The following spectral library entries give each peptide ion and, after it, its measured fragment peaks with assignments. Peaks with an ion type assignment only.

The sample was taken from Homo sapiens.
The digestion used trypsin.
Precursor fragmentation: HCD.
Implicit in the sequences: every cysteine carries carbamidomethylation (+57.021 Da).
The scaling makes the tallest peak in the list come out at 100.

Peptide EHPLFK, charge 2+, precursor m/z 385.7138
110.072 22 imm H
120.081 7 imm F
129.103 34 y1-H2O
130.087 17 y1-NH3
147.113 19 y1
183.149 18 internal PL-CO
211.144 37 internal PL
239.117 5 a2
249.099 80 b2-H2O
267.109 44 b2
276.171 6 y2-H2O
294.182 60 y2
321.193 13 y5++
346.151 5 b3-H2O
358.213 7 internal PLF
376.709 23 p-H2O++
407.265 16 y3
459.233 11 b4-H2O
504.319 100 y4
How sure: firm

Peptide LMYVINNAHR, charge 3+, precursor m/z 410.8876
110.072 4 imm H
136.076 70 imm Y
158.093 3 y1-NH3
175.120 30 y1
185.166 13 internal VI-CO
209.105 2 internal AH
213.161 3 internal VI
217.138 53 a2
228.135 4 internal IN
229.094 2 internal NN
235.145 94 internal YV-CO
245.133 12 b2
263.140 26 internal YV
267.117 28 internal MY-CO
294.168 2 y2-H2O
295.112 14 internal MY
295.152 4 y2-NH3
300.131 2 internal NNA
306.155 2 y5++
312.179 15 y2
362.697 5 y6++
366.191 2 y3-NH3
383.217 13 y3
394.181 5 internal MYV
408.195 2 b3
437.190 3 internal NNAH
480.233 4 y4-NH3
497.260 26 y4
594.278 14 y5-NH3
611.304 71 y5
707.362 17 y6-NH3
724.388 100 y6
806.428 3 y7-NH3
823.457 19 y7
986.514 2 y8
How sure: firm